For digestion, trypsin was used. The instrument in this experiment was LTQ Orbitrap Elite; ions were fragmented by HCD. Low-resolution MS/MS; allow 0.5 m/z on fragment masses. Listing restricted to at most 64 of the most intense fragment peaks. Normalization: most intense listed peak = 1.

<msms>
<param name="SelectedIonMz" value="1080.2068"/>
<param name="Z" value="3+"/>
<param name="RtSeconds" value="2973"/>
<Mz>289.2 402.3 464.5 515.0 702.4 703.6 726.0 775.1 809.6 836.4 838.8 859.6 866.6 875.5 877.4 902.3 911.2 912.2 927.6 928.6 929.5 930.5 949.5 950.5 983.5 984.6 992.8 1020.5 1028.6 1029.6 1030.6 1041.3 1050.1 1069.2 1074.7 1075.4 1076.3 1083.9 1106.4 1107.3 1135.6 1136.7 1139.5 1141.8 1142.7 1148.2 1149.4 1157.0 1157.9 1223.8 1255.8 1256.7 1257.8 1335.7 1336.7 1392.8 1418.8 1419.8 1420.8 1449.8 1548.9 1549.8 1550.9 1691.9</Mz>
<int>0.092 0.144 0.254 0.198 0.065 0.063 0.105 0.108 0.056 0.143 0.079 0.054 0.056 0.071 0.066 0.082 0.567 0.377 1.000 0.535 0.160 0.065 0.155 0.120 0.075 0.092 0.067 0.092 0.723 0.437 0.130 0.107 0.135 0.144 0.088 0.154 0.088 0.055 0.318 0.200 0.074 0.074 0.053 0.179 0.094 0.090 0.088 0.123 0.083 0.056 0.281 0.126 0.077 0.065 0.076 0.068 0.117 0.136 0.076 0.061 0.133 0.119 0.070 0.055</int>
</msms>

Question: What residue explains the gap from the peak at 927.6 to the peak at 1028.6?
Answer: Measured gap 101.0 versus residue mass 101.0: a match to threonine (T).

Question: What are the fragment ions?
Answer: 289.2: y2; 402.3: y3; 702.4: y6; 927.6: y8; 464.5: y8(2+); 1028.6: y9; 515.0: y9(2+); 1141.8: y10; 1255.8: y11; 1418.8: y12; 836.4: b8; 949.5: b9; 1020.5: b10; 1135.6: b11; 1335.7: b13; 1392.8: b14; 1449.8: b15; 1548.9: b16; 775.1: b16(2+); 875.5: b18(2+); 911.2: b19(2+); 992.8: b20(2+); 1106.4: b22(2+); 1157.0: b23(2+); 809.6: b17-H2O(2+); 866.6: b18-H2O(2+); 983.5: b20-H2O(2+); 928.6: y8+i; 950.5: b9+i; 1029.6: y9+i; 1142.7: y10+i; 1256.7: y11+i; 1549.8: b16+i

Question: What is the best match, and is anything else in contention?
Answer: ADLDQGHVIADSLGGVSNAYNITPQNSVLNR - very high

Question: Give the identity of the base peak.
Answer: m/z 927.6 = y8; the last 8 residues (PQNSVLNR), charge 1+.

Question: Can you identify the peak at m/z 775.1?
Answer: m/z 775.1 corresponds to b16(2+), i.e. the first 16 residues (ADLDQGHVIADSLGGV), charge 2+.

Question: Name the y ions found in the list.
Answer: y2, y3, y6, y8, y9, y10, y11 and y12.